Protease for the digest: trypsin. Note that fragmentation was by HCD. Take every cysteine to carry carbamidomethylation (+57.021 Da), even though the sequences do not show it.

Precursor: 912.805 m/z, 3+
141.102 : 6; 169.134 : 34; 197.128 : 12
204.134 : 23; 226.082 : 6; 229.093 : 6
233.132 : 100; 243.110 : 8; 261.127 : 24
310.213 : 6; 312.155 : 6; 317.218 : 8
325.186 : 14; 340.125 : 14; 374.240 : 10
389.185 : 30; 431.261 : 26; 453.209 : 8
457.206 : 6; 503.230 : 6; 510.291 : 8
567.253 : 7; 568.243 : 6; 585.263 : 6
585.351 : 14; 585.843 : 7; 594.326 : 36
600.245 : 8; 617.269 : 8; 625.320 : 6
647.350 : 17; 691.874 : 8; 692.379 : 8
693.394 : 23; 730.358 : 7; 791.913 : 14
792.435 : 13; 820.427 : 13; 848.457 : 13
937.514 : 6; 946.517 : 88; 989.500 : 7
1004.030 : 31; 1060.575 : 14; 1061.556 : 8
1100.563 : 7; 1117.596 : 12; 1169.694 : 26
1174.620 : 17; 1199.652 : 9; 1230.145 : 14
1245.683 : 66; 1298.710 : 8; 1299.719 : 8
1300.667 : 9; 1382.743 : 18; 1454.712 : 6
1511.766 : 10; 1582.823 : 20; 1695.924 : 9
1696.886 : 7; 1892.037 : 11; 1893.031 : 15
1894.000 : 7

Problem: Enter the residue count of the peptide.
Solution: 25 amino acid residues.

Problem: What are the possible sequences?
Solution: M[Oxidation]IQNNLDPVIAEHPENLVVYGGIGK
Estimated confidence: firm, 99%

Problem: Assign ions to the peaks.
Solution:
204.134 → y2+ +GK
317.218 → y3+ +I
374.240 → y4+ +G
431.261 → y5+ +G
594.326 → y6+ +Y
693.394 → y7+ +V
1245.683 → y12+
1382.743 → y13+ +H
691.874 → y13++
1582.823 → y15+ +AE
791.913 → y15++
848.457 → y16++ +I
1892.037 → y18+ +PV
946.517 → y18++
1004.030 → y19++ +D
1060.575 → y20++ +L
1117.596 → y21++ +N
1174.620 → y22++ +N
261.127 → b2+ +M[Oxidation]I
389.185 → b3+ +Q
503.230 → b4+ +N
617.269 → b5+ +N
730.358 → b6+ +L
937.514 → y18-H2O++
197.128 → b2-CH4SO+
325.186 → b3-CH4SO+
600.245 → b5-NH3+
233.132 → a2+
229.093 → int(NN)
243.110 → int(QN)
310.213 → int(PVI)
312.155 → int(DPV)
457.206 → int(NNLD)
510.291 → int(PVIAE)
647.350 → int(PVIAEH)
692.379 → y13++ 13C
1893.031 → y18+ 13C

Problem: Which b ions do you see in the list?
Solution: b2, b3, b4, b5 and b6.

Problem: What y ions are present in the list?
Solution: y2, y3, y4, y5, y6, y7, y12, y13, y15, y16, y18, y19, y20, y21 and y22.

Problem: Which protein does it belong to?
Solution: Urocanate hydratase (hutU, Q6MJM2, Bdellovibrio bacteriovorus), residues 30 to 54.

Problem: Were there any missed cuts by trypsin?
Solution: No missed sites.